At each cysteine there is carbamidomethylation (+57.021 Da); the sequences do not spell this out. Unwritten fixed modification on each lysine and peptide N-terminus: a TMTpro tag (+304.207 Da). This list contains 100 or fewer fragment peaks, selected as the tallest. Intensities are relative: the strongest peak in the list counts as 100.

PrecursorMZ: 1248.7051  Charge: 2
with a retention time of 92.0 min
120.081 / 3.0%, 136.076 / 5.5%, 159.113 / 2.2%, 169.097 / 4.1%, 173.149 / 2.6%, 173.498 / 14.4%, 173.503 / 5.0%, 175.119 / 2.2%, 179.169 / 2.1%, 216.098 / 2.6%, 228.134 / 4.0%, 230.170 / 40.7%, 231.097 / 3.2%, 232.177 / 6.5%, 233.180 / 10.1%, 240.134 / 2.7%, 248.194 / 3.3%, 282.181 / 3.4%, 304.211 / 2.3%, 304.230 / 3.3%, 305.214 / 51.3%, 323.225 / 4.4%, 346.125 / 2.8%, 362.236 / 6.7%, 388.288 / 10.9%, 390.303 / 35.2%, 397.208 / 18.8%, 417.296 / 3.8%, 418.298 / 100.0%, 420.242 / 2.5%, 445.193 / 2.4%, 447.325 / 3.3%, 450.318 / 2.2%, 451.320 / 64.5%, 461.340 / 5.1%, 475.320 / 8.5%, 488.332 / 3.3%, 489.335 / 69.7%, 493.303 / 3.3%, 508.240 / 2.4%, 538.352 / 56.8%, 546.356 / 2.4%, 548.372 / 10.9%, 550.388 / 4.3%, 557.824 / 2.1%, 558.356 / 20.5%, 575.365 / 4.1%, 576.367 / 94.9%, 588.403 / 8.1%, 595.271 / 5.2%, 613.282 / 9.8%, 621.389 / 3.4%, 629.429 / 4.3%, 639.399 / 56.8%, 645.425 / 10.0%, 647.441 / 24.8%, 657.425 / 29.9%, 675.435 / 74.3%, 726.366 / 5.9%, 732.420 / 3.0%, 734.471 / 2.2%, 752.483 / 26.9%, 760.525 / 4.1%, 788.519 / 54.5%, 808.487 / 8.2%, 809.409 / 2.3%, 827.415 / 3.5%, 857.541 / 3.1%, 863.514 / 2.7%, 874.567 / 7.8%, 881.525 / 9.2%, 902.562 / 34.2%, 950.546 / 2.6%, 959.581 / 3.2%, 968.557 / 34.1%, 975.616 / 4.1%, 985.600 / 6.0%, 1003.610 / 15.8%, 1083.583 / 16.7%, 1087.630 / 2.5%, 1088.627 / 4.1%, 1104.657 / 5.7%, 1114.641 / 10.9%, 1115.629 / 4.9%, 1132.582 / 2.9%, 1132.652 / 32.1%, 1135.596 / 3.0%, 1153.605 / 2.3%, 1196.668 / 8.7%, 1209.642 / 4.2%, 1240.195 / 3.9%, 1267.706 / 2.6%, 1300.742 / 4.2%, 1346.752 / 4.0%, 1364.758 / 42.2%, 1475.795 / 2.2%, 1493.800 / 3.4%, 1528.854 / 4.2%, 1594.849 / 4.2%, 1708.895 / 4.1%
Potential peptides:
  LASVLNTEPALDSELTSK, 99%
Modifications: only the fixed ones | Formula: C97[13C]14H188N22[15N]4O37 | Calculated monoisotopic mass: 2495.3980 Da | Backbone bonds with an ion: 17 of 17 | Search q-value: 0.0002 | Order taken from the database: none
Peaks accounted for: y1 (451.320); y2 (538.352); y3 (639.399); y4 (752.483); y5 (881.525); y6 (968.557); y7 (1083.583); y8 (1196.668); y9 (1267.706); y10 (1364.758); y11 (1493.800); y12 (1594.849); y13 (1708.895); b1 (418.298); b2 (489.335); b3 (576.367); b4 (675.435); b5 (788.519); b6 (902.562); b7 (1003.610); b8 (1132.652); b10 (1300.742); b12 (1528.854); y3-H2O (621.389); y4-H2O (734.471); y5-H2O (863.514); y6-H2O (950.546); y10-H2O (1346.752); y11-H2O (1475.795); b3-H2O (558.356); b4-H2O (657.425); b7-H2O (985.600); b8-H2O (1114.641); b8-NH3 (1115.629); a1 (390.303); a2 (461.340); a3 (548.372); a4 (647.441); a5 (760.525); a6 (874.567); a7 (975.616); a8 (1104.657); precursor-NH3++ (1240.195); int. PA (169.097); int. NT (216.098); int. LN (228.134); int. TE (231.097); int. PAL (282.181); int. PALD (397.208); int. LDSE (445.193); int. PALDSE (613.282); cleaved tag (305.214)

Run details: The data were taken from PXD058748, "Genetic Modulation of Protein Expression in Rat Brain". The sample comes from Rattus norvegicus. Sample conditions: material: whole brain. Protease for the digest: trypsin. Fragmentation by HCD; spectra measured on Orbitrap Fusion.